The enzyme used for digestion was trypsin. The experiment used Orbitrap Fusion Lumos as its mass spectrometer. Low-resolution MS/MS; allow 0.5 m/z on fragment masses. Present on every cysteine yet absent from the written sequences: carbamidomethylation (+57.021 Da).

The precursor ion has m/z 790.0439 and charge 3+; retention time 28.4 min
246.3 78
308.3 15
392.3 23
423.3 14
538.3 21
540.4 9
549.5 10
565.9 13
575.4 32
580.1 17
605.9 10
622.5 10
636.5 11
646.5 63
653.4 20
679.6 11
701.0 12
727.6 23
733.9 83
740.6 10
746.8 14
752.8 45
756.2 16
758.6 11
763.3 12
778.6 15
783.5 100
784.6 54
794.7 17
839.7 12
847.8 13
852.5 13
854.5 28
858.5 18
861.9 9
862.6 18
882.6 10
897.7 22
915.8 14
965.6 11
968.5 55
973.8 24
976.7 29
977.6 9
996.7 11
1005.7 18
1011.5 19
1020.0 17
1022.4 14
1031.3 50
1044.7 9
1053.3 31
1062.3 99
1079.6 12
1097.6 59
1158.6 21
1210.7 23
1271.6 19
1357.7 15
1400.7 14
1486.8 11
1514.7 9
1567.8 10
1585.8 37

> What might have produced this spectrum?
LGHDDDKTEFIENAHATLDAR (99%)

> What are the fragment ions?
246.3: y2
308.3: b3
392.3: y7++
423.3: b4
538.3: b5
540.4: y10-H2O++
549.5: y10++
575.4: y5
580.1: b10++
605.9: y11++
636.5: b11++
646.5: y6
653.4: b6
679.6: y12++
701.0: b12++
752.8: y20+++
783.5: y7
784.6: y7 isotope
794.7: y14++
854.5: y8
858.5: y15++
861.9: b15++
882.6: b8
897.7: b16++
968.5: y9
973.8: y17++
1011.5: b9
1031.3: y18++
1053.3: b19-H2O++
1062.3: b19++
1079.6: y10-H2O
1097.6: y10 or b20++
1158.6: b10
1210.7: y11
1271.6: b11
1357.7: y12
1400.7: b12
1486.8: y13
1514.7: b13
1567.8: b14-H2O
1585.8: b14

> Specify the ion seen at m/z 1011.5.
m/z 1011.5 is identified as b9, representing the first 9 residues (LGHDDDKTE), charge 1+.